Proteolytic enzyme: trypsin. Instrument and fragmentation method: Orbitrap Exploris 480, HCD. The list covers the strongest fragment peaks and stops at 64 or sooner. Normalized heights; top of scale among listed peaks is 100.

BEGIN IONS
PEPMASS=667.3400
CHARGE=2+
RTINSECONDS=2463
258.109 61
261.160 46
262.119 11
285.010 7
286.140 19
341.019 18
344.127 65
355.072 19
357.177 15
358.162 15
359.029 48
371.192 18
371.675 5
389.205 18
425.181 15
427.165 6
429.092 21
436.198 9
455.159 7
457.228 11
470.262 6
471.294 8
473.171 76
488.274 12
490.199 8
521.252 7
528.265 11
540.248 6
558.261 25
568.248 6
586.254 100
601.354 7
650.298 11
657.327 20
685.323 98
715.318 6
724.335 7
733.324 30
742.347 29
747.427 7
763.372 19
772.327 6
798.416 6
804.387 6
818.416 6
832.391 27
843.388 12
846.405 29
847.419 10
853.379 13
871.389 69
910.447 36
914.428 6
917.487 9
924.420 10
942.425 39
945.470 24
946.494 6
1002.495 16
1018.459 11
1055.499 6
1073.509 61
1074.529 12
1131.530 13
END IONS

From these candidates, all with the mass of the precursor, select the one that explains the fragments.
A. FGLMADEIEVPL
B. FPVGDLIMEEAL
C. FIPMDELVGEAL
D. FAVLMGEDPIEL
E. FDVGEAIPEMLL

Option: C; peptide: FIPMDELVGEAL. The number of matched b and y ions is 0 for A, 2 for B, 10 for C, 0 for D and 0 for E.

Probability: 0.99
Ion assignments:
internal GEA	258.109
b2	261.160
internal VGE	286.140
internal PMD	344.127
internal VGEA	357.177
internal DEL	358.162
y4-H2O	371.192
y4	389.205
internal DELV	457.228
y5-H2O	470.262
internal PMDE	473.171
y5	488.274
internal PMDEL	586.254
y6	601.354
internal PMDELV	685.323
b6-H2O	715.318
b6	733.324
a7	818.416
b7	846.405
b8	945.470
b9	1002.495
y10-H2O	1055.499
y10	1073.509
b10	1131.530